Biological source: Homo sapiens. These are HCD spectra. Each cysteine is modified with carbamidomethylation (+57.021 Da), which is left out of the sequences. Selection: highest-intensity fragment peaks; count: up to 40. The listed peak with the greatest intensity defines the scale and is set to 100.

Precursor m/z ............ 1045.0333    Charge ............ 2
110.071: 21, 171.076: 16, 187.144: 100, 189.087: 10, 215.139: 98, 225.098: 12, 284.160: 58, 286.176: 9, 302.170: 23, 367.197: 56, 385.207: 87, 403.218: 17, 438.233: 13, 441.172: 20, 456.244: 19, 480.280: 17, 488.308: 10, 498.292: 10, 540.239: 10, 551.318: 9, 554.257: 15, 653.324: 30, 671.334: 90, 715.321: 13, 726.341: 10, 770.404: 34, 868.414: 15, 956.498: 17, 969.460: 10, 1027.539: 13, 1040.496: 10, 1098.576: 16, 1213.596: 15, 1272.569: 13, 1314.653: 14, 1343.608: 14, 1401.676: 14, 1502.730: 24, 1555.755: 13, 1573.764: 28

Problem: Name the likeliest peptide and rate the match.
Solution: TLSTIATSTDAASVVHSTDLV
Confidence: 0.99
Next best: none

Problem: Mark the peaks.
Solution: y6 = 671.334; y7 = 770.404; y9 = 956.498; y10 = 1027.539; y11 = 1098.576; y12 = 1213.596; y13 = 1314.653; y14 = 1401.676; y15 = 1502.730; y16 = 1573.764; b2 = 215.139; b3 = 302.170; b4 = 403.218; y6-H2O = 653.324; y16-H2O = 1555.755; b3-H2O = 284.160; b4-H2O = 385.207; b5-H2O = 498.292; a2 = 187.144; int(ST-H2O) = 171.076; int(ST) = 189.087; int(HS) = 225.098; int(TIA) = 286.176; int(HSTD) = 441.172; H immonium = 110.071